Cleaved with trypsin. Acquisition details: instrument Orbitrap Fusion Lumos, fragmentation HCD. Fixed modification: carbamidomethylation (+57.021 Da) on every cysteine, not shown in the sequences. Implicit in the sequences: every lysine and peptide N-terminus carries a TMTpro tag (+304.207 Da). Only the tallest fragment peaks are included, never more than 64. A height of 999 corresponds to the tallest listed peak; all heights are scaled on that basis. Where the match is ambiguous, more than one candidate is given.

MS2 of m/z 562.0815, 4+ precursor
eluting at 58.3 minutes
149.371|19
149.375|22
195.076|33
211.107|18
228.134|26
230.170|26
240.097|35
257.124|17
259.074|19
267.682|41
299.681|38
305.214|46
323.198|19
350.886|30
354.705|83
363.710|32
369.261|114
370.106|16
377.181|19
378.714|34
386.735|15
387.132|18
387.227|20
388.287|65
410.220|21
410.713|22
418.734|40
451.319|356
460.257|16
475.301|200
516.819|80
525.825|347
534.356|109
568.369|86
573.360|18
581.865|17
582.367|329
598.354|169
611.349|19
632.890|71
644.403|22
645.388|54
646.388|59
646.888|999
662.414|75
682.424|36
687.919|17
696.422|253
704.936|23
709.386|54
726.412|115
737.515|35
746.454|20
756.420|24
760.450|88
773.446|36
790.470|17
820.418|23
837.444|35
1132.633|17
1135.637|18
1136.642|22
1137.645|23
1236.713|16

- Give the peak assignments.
    228.134 int. VQ
  257.124 int. QQ
  267.682 y2-CH4SO++
  299.681 y2++
  305.214 whole tag
  363.710 y3++
  369.261 b1++
  451.319 y1
  475.301 b3++
  516.819 b4-H2O++
  525.825 b4++
  534.356 y2-CH4SO
  573.360 b5-H2O++
  582.367 b5++
  598.354 y2
  646.888 b6++
  662.414 y3-CH4SO
  696.422 b7++
  709.386 y3-NH3
  726.412 y3
  737.515 b1
  760.450 b8++
  790.470 y4-CH4SO
  837.444 y4-NH3

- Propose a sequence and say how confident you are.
  KPDTIEVQQM(ox)K
Estimated confidence: 99%
Other contenders: -

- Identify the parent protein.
  Moesin (MSN, P26038), residues 296 to 306 (other genes whose proteins hold it: 2).

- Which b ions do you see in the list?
  b1, b3, b4, b5, b6, b7 and b8.

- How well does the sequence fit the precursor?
  The m/z should be 562.0815 in theory, so the error is 0.0 ppm.

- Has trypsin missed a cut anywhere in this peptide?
  No missed cleavages.